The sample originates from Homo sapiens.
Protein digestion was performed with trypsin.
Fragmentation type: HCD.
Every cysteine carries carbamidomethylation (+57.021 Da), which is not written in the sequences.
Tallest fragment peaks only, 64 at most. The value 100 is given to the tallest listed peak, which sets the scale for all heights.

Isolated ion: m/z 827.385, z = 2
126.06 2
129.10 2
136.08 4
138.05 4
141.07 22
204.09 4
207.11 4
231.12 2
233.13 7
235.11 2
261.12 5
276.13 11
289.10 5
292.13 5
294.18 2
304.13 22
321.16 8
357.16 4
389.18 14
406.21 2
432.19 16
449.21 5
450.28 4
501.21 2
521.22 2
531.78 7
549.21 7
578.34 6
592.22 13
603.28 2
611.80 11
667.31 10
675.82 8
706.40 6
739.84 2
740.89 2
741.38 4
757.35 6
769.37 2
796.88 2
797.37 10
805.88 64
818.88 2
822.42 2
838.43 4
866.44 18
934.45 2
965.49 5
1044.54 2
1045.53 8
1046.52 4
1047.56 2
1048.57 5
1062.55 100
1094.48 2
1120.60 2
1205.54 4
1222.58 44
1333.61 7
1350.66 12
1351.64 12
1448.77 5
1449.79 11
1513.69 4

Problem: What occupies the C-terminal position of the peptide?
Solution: It is lysine (K).

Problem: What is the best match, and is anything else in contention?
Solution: [Carbamyl]-PYQCPVCQQRFK
Estimated probability: 0.99

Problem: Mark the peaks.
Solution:
y2 294.18
y3 450.28
y4 578.34
y5 706.40
y6 866.44
y7 965.49
y8 1062.55
y8^2 531.78
y9 1222.58
y9^2 611.80
y10 1350.66
y10^2 675.82
y11 1513.69
y11^2 757.35
b1 141.07
b2 304.13
b3 432.19
b4 592.22
y1-H2O 129.10
y8-NH3 1045.53
y9-NH3 1205.54
y9-NH3^2 603.28
y10-NH3 1333.61
y10-NH3^2 667.31
a2 276.13
precursor-NH3^2 818.88
int QC 289.10
int YQ 292.13
int CPV 357.16
int YQCP 549.21
int PVCQQR 769.37
immonium Y 136.08

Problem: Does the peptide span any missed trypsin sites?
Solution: Cleavage did not occur after R10; the total is 1.

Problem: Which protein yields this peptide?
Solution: Myc-associated zinc finger protein (MAZ, P56270), residues 306 to 317.

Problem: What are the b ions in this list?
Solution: b1, b2, b3 and b4.

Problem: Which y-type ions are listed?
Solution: y2, y3, y4, y5, y6, y7, y8, y9, y10 and y11.